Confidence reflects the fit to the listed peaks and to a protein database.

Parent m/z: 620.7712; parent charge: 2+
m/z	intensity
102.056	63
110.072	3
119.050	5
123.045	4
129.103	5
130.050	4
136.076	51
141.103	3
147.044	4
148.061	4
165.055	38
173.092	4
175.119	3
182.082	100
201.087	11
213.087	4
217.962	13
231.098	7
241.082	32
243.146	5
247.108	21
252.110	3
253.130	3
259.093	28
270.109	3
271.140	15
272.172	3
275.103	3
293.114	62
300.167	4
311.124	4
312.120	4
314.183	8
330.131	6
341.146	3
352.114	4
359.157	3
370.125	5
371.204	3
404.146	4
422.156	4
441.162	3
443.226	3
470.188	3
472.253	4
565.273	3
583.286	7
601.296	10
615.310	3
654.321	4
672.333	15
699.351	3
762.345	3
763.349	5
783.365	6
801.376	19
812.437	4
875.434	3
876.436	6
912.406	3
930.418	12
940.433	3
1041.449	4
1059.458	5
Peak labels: 182.082 (y1 +Y), 311.124 (y2 +E), 314.183 (b2 +AK(+114.04)), 371.204 (b3 +G), 472.253 (b4 +T), 601.296 (b5 +E), 672.333 (b6 +A), 801.376 (b7 +E), 930.418 (b8 +E), 1059.458 (b9 +E), 293.114 (y2-H2O), 422.156 (y3-H2O), 583.286 (b5-H2O), 654.321 (b6-H2O), 783.365 (b7-H2O), 912.406 (b8-H2O), 1041.449 (b9-H2O), 173.092 (internal EA-CO), 201.087 (internal EA), 213.087 (internal TE-H2O), 231.098 (internal TE), 241.082 (internal EE-H2O), 259.093 (internal EE), 272.172 (internal K(+114.04)G-CO), 300.167 (internal K(+114.04)G), 312.120 (internal EAE-H2O), 330.131 (internal EAE), 359.157 (internal GTEA), 102.056 (immonium E), 136.076 (immonium Y)
Candidate: AK(+114.04)GTEAEEEY
ID confidence: 0.99
Mods: a diglycine remnant of ubiquitin on K2
Precursor mass error: +1.9 ppm
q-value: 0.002
Source protein: F-box only protein 34 (FBXO34, Q9NWN3)
Residues: 702-711
Organism: Homo sapiens
Neutral mass: 1239.528 Da

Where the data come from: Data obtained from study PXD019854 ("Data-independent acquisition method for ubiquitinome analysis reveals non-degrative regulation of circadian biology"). Taxon: Homo sapiens. Proteolysis: trypsin. How were the spectra acquired? On Q Exactive, using HCD.